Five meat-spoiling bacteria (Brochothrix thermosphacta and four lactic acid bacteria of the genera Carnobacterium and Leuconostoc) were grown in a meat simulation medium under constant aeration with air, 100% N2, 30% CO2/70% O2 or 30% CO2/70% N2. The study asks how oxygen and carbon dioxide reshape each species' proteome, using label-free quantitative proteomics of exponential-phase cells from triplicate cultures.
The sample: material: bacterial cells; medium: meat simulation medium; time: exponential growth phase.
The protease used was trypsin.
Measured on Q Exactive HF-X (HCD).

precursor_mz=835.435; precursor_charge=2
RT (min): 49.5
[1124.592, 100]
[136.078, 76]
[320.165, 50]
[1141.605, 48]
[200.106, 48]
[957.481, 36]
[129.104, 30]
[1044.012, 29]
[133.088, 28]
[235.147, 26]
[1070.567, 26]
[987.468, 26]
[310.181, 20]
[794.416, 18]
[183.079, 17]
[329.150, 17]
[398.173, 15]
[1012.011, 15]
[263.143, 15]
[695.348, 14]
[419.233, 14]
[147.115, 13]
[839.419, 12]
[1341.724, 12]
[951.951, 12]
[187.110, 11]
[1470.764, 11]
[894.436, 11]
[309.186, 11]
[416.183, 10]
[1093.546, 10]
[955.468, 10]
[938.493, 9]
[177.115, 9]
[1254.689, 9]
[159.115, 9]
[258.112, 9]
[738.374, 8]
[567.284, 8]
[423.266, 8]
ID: AQESIALYVQQEYK, 0.99
Modifications: none | Molecular formula: C75H116N18O25 | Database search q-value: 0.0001
Peak labels: {"147.115": "y1", "310.181": "y2", "567.284": "y4", "695.348": "y5", "794.416": "y6", "957.481": "y7", "1070.567": "y8", "1141.605": "y9", "1254.689": "y10", "1341.724": "y11", "1470.764": "y12", "200.106": "b2", "329.150": "b3", "416.183": "b4", "129.104": "y1-H2O", "183.079": "b2-NH3", "398.173": "b4-H2O", "235.147": "int. YV-CO", "258.112": "int. QE", "263.143": "int. YV", "136.078": "Imm-Y"}